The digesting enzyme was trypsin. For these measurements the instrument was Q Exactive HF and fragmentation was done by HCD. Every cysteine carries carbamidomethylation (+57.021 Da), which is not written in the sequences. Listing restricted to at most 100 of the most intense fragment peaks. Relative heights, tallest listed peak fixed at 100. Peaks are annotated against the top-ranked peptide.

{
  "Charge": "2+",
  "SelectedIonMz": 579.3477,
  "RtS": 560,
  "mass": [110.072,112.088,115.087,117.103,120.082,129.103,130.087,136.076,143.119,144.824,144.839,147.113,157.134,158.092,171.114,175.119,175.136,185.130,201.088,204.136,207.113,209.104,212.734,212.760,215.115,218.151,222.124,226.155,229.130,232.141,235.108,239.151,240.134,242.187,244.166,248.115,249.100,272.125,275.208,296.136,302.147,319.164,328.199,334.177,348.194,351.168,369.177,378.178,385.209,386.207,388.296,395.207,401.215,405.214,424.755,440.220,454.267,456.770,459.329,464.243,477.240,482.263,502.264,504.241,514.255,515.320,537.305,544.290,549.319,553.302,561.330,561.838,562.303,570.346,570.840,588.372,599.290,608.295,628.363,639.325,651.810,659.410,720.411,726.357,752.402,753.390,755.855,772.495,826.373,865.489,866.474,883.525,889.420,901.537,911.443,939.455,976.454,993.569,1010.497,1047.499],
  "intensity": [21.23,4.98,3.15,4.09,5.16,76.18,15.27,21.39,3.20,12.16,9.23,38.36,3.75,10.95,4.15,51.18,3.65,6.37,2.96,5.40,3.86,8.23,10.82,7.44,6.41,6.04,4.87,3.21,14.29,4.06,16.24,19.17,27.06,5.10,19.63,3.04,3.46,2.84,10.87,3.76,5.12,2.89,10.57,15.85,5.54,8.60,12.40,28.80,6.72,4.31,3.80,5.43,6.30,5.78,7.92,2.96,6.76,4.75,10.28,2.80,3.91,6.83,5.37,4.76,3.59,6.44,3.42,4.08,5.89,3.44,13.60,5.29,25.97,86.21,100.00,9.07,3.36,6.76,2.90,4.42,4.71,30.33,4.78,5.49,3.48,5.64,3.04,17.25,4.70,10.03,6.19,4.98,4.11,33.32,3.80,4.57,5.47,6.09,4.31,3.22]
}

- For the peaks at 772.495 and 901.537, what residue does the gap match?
  The gap amounts to 129.042; the matching residue is glutamate (E) at residue mass 129.043.

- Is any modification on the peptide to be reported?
  No, none to report.

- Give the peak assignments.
  y1 (147.113), y2 (275.208), y3 (388.296), y4 (459.329), y5 (588.372), y6 (659.410), y7 (772.495), y8 (901.537), y9++ (515.320), b3 (386.207), y1-H2O (129.103), y1-NH3 (130.087), y8-H2O (883.525), b2-H2O (239.151), b2-NH3 (240.134), b3-NH3 (369.177), b4-NH3 (482.263), b5-NH3 (553.302), b7-H2O (752.402), b9-H2O (993.569), p-H2O++ (570.346), p-NH3++ (570.840), int(IA-CO) (157.134), int(IA) (185.130), int(AE) (201.088), int(LK) (242.187), int(AEA) (272.125), int(IAEA) (385.209)

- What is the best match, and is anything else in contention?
  QKEIAEALKK 0.99
Looks chimeric with: VQHASPAASYSHTPER (3+), giving y1 (175.119), y3 (401.215), y4 (502.264), y5 (639.325), y6 (726.357), y7 (889.420), y8 (976.454)